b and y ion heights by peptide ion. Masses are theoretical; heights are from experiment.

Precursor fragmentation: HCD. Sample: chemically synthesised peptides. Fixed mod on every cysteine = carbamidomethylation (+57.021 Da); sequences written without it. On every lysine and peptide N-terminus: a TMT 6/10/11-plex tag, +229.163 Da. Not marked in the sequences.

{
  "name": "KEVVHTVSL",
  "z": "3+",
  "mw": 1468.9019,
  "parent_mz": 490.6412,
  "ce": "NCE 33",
  "MZ": [110.071,132.102,219.134,318.202,358.739,408.273,457.807,526.337,576.861,626.395,669.911,815.539,914.608],
  "intensity": [25,9,34,3,6,17,95,100,48,9,5,2,6],
  "assignment": ["imm. H","y1","y2","y3","b2(2+)","b3(2+)","b4(2+)","b5(2+)","b6(2+)","b7(2+)","b8(2+)","b3","b4"]
}

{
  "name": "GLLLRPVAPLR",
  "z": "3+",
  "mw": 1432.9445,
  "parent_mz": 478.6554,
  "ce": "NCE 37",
  "MZ": [175.119,287.192,288.203,326.711,385.256,391.776,400.276,404.761,440.303,456.293,461.303,489.837,513.360,517.845,525.355,555.361,573.882,574.387,626.444,630.424,652.414,1049.703],
  "intensity": [66,5,1,10,13,42,31,3,2,24,2,18,60,5,79,13,23,18,20,24,100,3],
  "assignment": ["y1","b1","y2","y6(2+)","y3","b5(2+)","b2","y7(2+)","b6(2+)","y4","y8(2+)","b7(2+)","b3","y9(2+)","b8(2+)","y5","b9(2+)","y10(2+)","b4","b10(2+)","y6","b8"]
}

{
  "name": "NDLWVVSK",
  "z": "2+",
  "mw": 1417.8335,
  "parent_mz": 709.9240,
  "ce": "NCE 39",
  "MZ": [344.213,376.276,459.240,463.308,562.376,572.324,661.445,758.403,847.524,857.472,956.540,960.608],
  "intensity": [15,13,100,26,18,36,9,21,4,9,2,1],
  "assignment": ["b1","y1","b2","y2","y3","b3","y4","b4","y5","b5","b6","y6"]
}